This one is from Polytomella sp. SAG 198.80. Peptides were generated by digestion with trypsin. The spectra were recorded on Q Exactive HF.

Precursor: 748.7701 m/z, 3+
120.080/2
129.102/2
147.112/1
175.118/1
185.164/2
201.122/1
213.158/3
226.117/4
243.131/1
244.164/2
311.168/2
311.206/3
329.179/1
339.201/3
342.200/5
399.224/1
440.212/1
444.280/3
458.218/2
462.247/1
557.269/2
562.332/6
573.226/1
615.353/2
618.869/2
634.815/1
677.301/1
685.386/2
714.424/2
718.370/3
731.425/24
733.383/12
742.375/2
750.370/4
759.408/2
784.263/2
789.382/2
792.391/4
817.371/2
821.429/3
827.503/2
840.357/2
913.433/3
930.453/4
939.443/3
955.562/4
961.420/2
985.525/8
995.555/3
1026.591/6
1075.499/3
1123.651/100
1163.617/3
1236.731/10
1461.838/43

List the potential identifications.
VLEIQSLPGALPAQLVRPSAGK
Match confidence: high, 99%

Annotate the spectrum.
- 147.11: y1
- 615.35: y6
- 714.42: y7
- 827.50: y8
- 955.56: y9
- 1026.59: y10
- 1123.65: y11
- 562.33: y11²⁺
- 1236.73: y12
- 618.87: y12²⁺
- 1461.84: y15
- 731.43: y15²⁺
- 213.16: b2
- 342.20: b3
- 129.10: y1-H2O
- 185.16: a2
- 201.12: int. SL
- 226.12: int. PGA
- 243.13: int. LE
- 311.17: int. IQS-H2O
- 329.18: int. IQS
- 339.20: int. LPGA
- 458.22: int. EIQS

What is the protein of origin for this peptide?
6-phosphogluconolactonase (PPAR00522_LOCUS5963, A0A7S0UUJ4, Polytomella parva), residues 310 to 331; it is shared, with other genes numbering 1.

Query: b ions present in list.
b2 and b3.

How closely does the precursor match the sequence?
The calculated value is m/z 748.7740, and the resulting error is -5.2 ppm.

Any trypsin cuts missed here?
The peptide contains none.